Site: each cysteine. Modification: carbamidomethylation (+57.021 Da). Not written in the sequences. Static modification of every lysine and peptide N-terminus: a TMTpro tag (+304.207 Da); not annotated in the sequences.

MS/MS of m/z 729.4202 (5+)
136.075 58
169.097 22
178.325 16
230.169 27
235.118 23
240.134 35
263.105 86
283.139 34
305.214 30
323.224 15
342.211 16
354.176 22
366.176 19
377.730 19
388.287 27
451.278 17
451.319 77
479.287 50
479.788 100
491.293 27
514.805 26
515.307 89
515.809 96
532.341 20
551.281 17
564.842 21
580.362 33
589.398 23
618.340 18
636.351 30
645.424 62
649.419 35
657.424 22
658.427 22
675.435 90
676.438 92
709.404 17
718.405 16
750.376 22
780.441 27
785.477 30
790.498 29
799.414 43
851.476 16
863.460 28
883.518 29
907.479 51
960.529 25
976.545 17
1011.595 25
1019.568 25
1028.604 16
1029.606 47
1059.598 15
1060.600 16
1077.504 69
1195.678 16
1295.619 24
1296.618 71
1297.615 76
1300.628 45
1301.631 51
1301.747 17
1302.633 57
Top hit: ETTYYDVLGVKPNATQEELKK (prob. 90%)
Mods: only the fixed ones
Matched intensity: 16%
Bond coverage: 6 of 20
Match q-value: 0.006
Fragment matches:
mz,ion
451.32,y1+
1077.50,b6+
136.08,imm(Y)
799.41,b4+
636.35,b3+
305.21,cleaved tag
785.48,y13+++
883.52,y10++
618.34,b3-H2O+

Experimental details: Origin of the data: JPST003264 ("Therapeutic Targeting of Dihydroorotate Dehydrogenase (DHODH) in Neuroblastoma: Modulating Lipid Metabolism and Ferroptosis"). The sample is from Homo sapiens. Recorded for this sample: strain: SK-N-BE(2)C; material: cells; medium: DMEM with 10% fetal bovine serum; mixed conditions: Regorafenib vs DMSO vehicle, DHODH shRNA knockdown vs LacZ control; fraction: fraction 7. Peptides were produced with trypsin as the protease. Spectra were acquired by HCD fragmentation; the instrument was Orbitrap Fusion Lumos.